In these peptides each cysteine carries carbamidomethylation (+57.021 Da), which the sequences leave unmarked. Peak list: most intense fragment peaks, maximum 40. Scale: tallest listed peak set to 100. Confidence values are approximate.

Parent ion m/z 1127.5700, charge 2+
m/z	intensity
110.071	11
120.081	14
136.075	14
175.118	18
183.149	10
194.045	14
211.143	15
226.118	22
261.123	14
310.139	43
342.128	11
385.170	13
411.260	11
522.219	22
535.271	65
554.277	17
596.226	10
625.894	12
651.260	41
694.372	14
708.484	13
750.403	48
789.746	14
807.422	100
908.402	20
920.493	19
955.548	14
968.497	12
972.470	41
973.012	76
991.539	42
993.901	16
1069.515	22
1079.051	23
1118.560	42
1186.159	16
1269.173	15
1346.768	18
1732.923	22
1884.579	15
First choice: PPDPDESAVLLEAIGPVHQNR
Match probability: 99%
Mods: none
Chemical formula: C98H156N28O33
Monoisotopic mass: 2253.1390 Da
Precursor error: -6.0 ppm
Share of listed intensity explained: 59%
Protein's organism: Homo sapiens
Neutral mass: 2253.125 Da
Order not fixed by the main ion series: P2-D3, P4-D5, S7-V9, L10-E12, P16-V17, H18-N20
Annotated peaks:
110.071	11	Imm-H
120.081	14	none
136.075	14	none
175.118	18	y1+
183.149	10	none
194.045	14	none
211.143	15	none
226.118	22	none
261.123	14	none
310.139	43	b3+
342.128	11	PDE internal
385.170	13	none
411.260	11	none
522.219	22	b5+
535.271	65	none
554.277	17	y4+
596.226	10	none
625.894	12	none
651.260	41	b6+
694.372	14	none
708.484	13	none
750.403	48	y6+
789.746	14	none
807.422	100	y7+
908.402	20	b9+
920.493	19	y8+
955.548	14	none
968.497	12	none
972.470	41	none
973.012	76	y18++
991.539	42	y9+
993.901	16	none
1069.515	22	none
1079.051	23	y20++
1118.560	42	precursor-H2O++
1186.159	16	none
1269.173	15	none
1346.768	18	y12+
1732.923	22	y16+
1884.579	15	none

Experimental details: Organism of origin: Homo sapiens. Peptide fragmentation: HCD.